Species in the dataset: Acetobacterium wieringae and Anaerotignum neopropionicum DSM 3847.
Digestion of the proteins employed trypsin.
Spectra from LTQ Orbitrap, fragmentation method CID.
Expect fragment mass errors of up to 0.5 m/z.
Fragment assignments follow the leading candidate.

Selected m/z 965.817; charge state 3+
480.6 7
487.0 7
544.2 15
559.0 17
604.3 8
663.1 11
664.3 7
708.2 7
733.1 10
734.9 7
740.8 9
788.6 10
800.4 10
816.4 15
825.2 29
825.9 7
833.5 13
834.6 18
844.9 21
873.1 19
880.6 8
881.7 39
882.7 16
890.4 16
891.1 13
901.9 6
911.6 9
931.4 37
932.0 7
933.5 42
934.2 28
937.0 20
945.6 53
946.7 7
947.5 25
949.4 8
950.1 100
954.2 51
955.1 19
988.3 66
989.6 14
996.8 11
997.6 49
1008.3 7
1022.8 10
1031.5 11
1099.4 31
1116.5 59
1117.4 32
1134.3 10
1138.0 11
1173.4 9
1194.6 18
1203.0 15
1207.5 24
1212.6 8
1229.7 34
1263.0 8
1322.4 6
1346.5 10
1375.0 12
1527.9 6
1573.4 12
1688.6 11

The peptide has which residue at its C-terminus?
The residue is lysine (K).

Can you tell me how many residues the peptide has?
27 amino acid residues.

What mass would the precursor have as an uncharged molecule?
2894.429 Da; that is (m/z − 1.00728) times 3.

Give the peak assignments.
y6 = 604.3, y9 +PTE = 931.4, y10 +G = 988.3, y11 +Q = 1116.5, y11^2 = 559.0, y12 +I = 1229.7, y13^2 +W = 708.2, y16 +DGT = 1688.6, y16^2 = 844.9, y17^2 +L = 901.9, y18^2 +P = 950.1, y22^2 = 1173.4, b6 = 663.1, b9 +GNY = 997.6, b11 +PL = 1207.5, b14^2 +DGT = 740.8, b16^2 +WI = 890.4, b17^2 +Q = 954.2, b22^2 = 1203.0, b25^2 +GTE = 1346.5, b26^2 +G = 1375.0, y12-NH3 = 1212.6, b16-H2O^2 = 881.7, b17-H2O^2 = 945.6, b8-H2O or y8-H2O = 816.4, b19-H2O^2 or y19-H2O^2 = 1022.8, y19^2 or b19^2 = 1031.5, b21-NH3^2 or b21-H2O^2 = 1138.0, b22-NH3^2 or b22-H2O^2 = 1194.6, y11 M+1 = 1117.4

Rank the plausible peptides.
  GHIQNIGNYPLDGTWIQGPTELGTEGK - 0.99

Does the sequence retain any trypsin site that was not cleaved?
It has none.